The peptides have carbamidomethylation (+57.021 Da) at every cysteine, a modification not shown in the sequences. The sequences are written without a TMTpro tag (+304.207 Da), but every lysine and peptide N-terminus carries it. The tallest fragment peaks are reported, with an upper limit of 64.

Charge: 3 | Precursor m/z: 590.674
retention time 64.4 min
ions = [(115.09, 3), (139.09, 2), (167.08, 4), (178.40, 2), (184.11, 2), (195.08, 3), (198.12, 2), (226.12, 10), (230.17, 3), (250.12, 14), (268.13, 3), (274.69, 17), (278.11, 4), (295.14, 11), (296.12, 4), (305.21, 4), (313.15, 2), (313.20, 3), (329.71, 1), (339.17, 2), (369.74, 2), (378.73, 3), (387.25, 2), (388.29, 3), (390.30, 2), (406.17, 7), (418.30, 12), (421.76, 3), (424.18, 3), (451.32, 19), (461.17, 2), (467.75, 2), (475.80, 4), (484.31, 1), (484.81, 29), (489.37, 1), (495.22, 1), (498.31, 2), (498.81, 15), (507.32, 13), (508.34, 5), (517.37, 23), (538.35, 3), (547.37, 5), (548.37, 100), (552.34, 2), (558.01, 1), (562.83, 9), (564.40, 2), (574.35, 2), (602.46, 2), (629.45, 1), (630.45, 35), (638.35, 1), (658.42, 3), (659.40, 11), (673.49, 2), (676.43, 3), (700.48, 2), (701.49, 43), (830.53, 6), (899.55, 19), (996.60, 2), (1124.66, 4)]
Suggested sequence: LVLAES[+79.9663]PQPK
Match confidence: very strong, 99%
Monoisotopic mass: 1768.9985 Da
Bond coverage: 9 of 9
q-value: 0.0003
Protein's organism: Homo sapiens
Measured neutral mass: 1769.000 Da
Residues the ladder does not order: none
Fragment assignments: 548.37 y(2); 701.49 b(4); 630.45 b(3); 517.37 b(2); 451.32 y(1); 899.55 b(6)-H3PO4; 274.69 y(2)(2+); 418.30 b(1); 659.40 y(3)-NH3; 226.12 internal-PQ; 830.53 b(5); 1124.66 b(8)-H3PO4; 305.21 intact tag; 676.43 y(3); 658.42 y(3)-H2O; 421.76 y(5)-H3PO4(2+); 378.73 y(4)-NH3(2+); 390.30 a(1); 198.12 internal-PQ-CO; 996.60 b(7)-H3PO4; 673.49 a(4); 387.25 y(4)(2+); 602.46 a(3); 558.01 prec-H3PO4(3+); 489.37 a(2)

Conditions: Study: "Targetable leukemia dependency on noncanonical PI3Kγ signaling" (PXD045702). Organism(s): Homo sapiens. Sample details: extract: phosphopeptide enrichment (Fe-NTA). Proteins were subjected to digestion with trypsin. Fragment spectra were generated by HCD and measured on Orbitrap Fusion Lumos.